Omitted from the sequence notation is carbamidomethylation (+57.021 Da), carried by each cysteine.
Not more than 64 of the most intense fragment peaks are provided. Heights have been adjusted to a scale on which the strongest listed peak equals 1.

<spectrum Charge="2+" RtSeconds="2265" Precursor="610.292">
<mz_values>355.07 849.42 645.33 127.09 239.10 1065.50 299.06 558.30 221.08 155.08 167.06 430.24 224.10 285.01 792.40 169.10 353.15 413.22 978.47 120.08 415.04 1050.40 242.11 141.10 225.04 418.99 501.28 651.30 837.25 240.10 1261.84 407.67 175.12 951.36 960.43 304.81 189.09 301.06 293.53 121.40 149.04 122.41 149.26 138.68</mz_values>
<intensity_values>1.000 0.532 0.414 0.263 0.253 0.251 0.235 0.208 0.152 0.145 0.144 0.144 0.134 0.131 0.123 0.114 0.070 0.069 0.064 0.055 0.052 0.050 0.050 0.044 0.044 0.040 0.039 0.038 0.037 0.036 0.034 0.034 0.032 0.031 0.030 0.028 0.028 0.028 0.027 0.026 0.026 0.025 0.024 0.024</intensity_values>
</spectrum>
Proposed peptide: GPSEGFSGAPSAR
Est. probability: 99%
Chemical formula: C51H78N16O19 | Calculated mass: 1218.5629 Da | Intensity explained: 52% | Bond coverage: 9 of 12 | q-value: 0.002 | Taxon: Caenorhabditis elegans | Measured neutral mass: 1218.569 Da
Annotated peaks: y1 at 175.12, y4 at 430.24, y5 at 501.28, y6 at 558.30, y7 at 645.33, y8 at 792.40, y9 at 849.42, y10 at 978.47, y11 at 1065.50, b2 at 155.08, b3 at 242.11, y4-NH3 at 413.22, b3-H2O at 224.10, b4-H2O at 353.15, a2 at 127.09, internal AP-CO at 141.10, internal AP at 169.10, imm. F at 120.08

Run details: The specimen is from Caenorhabditis elegans. Sample conditions: material: embryo extract; genotype: endogenous GFP-tagged BUB-1; treatment: GFP nanobody pull-down. Enzyme: trypsin. For these measurements the instrument was Q Exactive Plus.